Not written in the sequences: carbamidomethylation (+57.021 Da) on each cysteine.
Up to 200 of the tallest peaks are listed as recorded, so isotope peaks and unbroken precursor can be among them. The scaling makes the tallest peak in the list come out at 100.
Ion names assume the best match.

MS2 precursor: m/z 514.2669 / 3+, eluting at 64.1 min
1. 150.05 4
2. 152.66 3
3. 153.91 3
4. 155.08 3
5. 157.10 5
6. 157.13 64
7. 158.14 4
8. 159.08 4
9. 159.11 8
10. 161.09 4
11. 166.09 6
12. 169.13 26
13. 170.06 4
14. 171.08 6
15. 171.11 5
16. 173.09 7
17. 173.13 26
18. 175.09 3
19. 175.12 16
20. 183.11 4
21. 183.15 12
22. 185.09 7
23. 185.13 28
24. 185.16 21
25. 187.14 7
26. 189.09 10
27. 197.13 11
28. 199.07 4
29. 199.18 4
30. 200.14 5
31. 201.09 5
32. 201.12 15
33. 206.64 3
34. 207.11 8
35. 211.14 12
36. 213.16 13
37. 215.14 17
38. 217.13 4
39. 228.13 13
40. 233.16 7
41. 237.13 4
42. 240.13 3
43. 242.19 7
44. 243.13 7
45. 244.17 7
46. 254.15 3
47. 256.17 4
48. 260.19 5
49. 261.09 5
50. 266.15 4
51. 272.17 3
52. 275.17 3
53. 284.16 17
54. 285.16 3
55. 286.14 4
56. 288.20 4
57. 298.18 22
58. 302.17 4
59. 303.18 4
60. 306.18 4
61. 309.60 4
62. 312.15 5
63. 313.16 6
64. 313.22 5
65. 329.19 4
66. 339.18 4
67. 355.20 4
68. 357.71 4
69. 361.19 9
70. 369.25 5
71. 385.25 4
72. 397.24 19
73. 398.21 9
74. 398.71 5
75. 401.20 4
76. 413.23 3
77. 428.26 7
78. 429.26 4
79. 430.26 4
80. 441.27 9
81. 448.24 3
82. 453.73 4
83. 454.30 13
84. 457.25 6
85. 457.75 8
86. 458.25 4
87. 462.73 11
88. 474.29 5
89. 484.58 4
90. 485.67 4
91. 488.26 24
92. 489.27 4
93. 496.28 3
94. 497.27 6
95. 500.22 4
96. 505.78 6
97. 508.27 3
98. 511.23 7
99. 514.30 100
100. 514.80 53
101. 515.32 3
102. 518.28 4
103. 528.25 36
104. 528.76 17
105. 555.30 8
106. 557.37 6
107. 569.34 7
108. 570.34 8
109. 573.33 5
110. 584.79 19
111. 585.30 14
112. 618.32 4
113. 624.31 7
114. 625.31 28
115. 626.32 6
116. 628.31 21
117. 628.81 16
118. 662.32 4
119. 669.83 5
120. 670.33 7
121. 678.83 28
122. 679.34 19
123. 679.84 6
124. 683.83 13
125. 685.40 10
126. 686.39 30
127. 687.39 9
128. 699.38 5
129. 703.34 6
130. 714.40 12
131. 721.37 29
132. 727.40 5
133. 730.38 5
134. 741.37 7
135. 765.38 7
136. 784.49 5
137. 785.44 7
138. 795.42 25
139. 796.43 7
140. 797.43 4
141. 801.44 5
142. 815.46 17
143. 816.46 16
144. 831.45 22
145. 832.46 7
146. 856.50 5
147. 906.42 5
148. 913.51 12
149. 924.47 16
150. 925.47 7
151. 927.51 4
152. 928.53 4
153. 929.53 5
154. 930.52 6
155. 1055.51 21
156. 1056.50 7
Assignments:
ion	m/z
y(1)	175.12
y(4)	488.26
y(5)	625.31
y(5)++	313.16
y(7)	795.42
y(7)++	398.21
y(8)	924.47
y(8)++	462.73
y(9)	1055.51
y(9)++	528.25
y(10)++	584.79
y(11)++	628.31
y(12)++	678.83
b(2)	185.13
b(13)++	683.83
y(3)-H2O	413.23
y(6)-NH3	721.37
y(6)-NH3++	361.19
y(8)-H2O++	453.73
y(12)-H2O++	669.83
b(4)-H2O	355.20
a(2)	157.13
precursor-H2O+++	508.27
int LTS-H2O	284.16
int LTS	302.17
a(2) isotope	158.14
y(7)++ isotope	398.71
y(9)++ isotope	528.76
y(10)++ isotope	585.30
y(5) isotope	626.32
y(11)++ isotope	628.81
y(12)-H2O++ isotope	670.33
y(12)++ isotope	679.34
y(12)++ 2nd isotope	679.84
y(7) isotope	796.43
y(7) 2nd isotope	797.43
y(8) isotope	925.47
y(9) isotope	1056.50
Likeliest peptide: ALTSIMEGLHGQQR 0.99
Modifications: none
Molecular formula: C64H109N21O21S
Calculated mass: 1539.7828 Da
Mass error: -2.5 ppm
Bonds covered: 9 of 13
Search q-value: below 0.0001
Taxon: Cricetulus griseus
Residues whose order the peaks leave open: A1-L2, G8-L9, G11-Q13

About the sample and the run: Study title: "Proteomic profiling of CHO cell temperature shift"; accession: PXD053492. Origin (species): Cricetulus griseus. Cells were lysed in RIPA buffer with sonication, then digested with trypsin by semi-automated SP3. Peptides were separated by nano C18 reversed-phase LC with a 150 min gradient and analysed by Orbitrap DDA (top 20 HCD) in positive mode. Recorded for this sample: strain: CHO-K1 (monoclonal antibody producing); material: cells; medium: SFM-II; treatment: temperature shift to 31 °C. enzyme=trypsin. Instrument: Orbitrap Eclipse; fragmentation: HCD.